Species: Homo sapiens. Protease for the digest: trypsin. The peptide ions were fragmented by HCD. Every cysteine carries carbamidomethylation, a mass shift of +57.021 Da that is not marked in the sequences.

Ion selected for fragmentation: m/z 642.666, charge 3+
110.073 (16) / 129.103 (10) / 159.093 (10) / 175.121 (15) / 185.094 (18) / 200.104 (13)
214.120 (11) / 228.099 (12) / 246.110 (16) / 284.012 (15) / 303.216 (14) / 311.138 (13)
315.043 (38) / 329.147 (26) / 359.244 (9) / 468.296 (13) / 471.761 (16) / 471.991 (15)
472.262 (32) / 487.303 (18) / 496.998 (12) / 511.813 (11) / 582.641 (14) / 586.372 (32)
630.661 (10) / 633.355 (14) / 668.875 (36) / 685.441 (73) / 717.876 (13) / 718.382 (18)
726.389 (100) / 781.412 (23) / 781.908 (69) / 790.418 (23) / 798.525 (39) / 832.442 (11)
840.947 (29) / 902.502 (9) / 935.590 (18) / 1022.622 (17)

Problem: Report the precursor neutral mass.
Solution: 1924.976 Da, calculated as (m/z − 1.00728) × 3.

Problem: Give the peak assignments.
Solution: 110.07 is immonium H, 175.12 is y1, 200.10 is QA internal, 228.10 is b3-H2O, 246.11 is b3, 329.15 is b4-H2O, 359.24 is y3, 468.30 is y8 2+, 487.30 is y4, 511.81 is y9 2+, 586.37 is y5, 633.36 is y11 2+, 668.88 is y12 2+, 685.44 is y6, 717.88 is y13-NH3 2+, 718.38 is y13-NH3 2+ M+1, 726.39 is y13 2+, 781.41 is y14-H2O 2+, 781.91 is y14-NH3 2+, 790.42 is y14 2+, 798.53 is y7, 840.95 is y15 2+, 935.59 is y8, 1022.62 is y9

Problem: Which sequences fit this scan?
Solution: SGTTQN[Deamidated]ANESHIVVQALR
Chance of being right: 0.95

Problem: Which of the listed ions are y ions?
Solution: y1, y3, y4, y5, y6, y7, y8, y9, y11, y12, y13, y14 and y15.